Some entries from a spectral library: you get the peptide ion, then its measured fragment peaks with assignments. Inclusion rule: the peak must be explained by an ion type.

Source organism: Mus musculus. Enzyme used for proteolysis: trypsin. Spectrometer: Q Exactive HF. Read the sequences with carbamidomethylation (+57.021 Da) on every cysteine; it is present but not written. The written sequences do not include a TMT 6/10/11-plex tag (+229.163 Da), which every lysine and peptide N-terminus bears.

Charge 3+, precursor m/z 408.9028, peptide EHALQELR
101.072 -> 10.0 Imm-Q
102.056 -> 5.4 Imm-E
110.072 -> 96.7 Imm-H
112.087 -> 8.3 Imm-R-NH3
158.093 -> 23.1 y1-NH3
175.119 -> 56.2 y1
230.114 -> 4.2 internal QE-CO
230.170 -> 62.9 intact tag
240.098 -> 7.6 internal QE-H2O
242.150 -> 7.3 internal LQ
248.640 -> 52.1 b2^2+
258.109 -> 6.9 internal QE
271.177 -> 15.1 y2-NH3
284.158 -> 8.7 b3^2+
288.203 -> 45.8 y2
331.218 -> 30.4 a1
353.182 -> 3.9 internal LQE-H2O
359.213 -> 100.0 b1
371.193 -> 6.3 internal LQE
399.236 -> 3.8 y3-H2O
417.246 -> 14.8 y3
468.277 -> 25.9 a2
496.272 -> 86.3 b2
527.293 -> 6.3 y4-H2O
528.277 -> 18.0 y4-NH3
539.315 -> 9.0 a3
545.305 -> 30.7 y4
567.310 -> 26.9 b3
658.389 -> 19.1 y5
680.393 -> 4.2 b4
729.427 -> 7.8 y6
ID confidence: 0.99